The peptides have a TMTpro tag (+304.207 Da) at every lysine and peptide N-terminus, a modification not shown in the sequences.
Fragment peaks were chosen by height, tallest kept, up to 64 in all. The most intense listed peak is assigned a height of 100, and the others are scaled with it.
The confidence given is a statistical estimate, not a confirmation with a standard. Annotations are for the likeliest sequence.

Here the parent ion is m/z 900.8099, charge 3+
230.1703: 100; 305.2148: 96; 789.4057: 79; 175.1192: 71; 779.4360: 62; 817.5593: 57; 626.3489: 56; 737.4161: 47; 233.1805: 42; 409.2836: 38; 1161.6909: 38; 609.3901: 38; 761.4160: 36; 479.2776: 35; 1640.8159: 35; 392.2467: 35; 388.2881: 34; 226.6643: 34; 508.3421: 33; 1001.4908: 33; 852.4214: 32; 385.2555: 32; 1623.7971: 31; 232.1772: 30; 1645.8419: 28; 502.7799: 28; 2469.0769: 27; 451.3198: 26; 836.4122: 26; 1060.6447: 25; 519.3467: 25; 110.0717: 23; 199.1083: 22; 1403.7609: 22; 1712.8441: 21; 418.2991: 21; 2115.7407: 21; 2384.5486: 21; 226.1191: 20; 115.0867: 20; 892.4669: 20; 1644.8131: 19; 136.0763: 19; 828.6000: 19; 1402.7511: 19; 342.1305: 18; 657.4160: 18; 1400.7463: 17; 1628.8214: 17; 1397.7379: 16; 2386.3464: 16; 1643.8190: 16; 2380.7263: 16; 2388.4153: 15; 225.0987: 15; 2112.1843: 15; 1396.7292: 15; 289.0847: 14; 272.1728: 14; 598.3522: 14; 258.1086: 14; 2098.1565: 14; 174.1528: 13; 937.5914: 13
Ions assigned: 451.3198 -> y(1) +K; 508.3421 -> y(2) +G; 609.3901 -> y(3) +T; 392.2467 -> b(1) +S; 479.2776 -> b(2) +S; 626.3489 -> b(3) +F; 789.4057 -> b(4) +Y; 1001.4908 -> b(6) +PD; 598.3522 -> a(3); 761.4160 -> a(4); 136.0763 -> imm. Y; 305.2148 -> tag ion
Proposed sequence: SSFYPDGGDQETAKTGK
Confidence: confident
Modified residues: only the fixed ones | Chemical formula: C100[13C]21H189N23[15N]6O39 | Theoretical neutral mass: 2699.4224 Da | Precursor error: -5.4 ppm | Bonds covered: 8 of 16 | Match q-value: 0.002 | Source protein: Bcl-2-associated transcription factor 1 (BCLAF1, Q9NYF8) | Location: 319-335 | Protein's organism: Homo sapiens | Observed mass: 2699.408 Da | Order not fixed by the main ion series: P5-D6, G7-K14

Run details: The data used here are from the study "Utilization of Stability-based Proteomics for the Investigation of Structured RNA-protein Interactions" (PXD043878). The biological source of the sample is Homo sapiens. Sample conditions: strain: LNCaP; material: nuclear lysate. Protease: trypsin. Acquisition: HCD on Orbitrap Exploris 480.